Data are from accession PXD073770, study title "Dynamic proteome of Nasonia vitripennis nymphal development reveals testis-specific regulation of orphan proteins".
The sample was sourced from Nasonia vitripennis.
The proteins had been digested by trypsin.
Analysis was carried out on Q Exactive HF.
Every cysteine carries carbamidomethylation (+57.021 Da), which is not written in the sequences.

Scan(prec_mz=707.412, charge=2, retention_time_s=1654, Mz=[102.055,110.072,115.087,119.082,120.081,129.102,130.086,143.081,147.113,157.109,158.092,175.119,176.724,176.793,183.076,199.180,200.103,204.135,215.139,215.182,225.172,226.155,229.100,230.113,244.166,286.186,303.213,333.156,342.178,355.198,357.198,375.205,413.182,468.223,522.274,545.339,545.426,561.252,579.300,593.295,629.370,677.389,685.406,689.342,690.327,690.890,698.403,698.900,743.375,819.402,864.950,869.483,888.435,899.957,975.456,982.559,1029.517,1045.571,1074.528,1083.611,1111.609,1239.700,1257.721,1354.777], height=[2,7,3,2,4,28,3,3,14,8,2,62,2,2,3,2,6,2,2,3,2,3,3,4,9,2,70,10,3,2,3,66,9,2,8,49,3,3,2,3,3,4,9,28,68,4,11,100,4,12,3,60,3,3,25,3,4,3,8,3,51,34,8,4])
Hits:
#1 RLVTAVNDIEKR - 0.99
Chemical formula: C60H108N20O19 | Intensity explained: 54% | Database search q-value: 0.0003
Fragment annotation: 698.900 (precursor-NH3++), 303.213 (y2), 175.119 (y1), 869.483 (b8), 1111.609 (b10), 545.339 (y4), 1239.700 (b11), 698.403 (precursor-H2O++), 157.109 (y1-H2O), 1257.721 (y11), 1083.611 (a10), 982.559 (b9), 1045.571 (y9), 102.055 (imm E), 286.186 (y2-NH3), 158.092 (y1-NH3)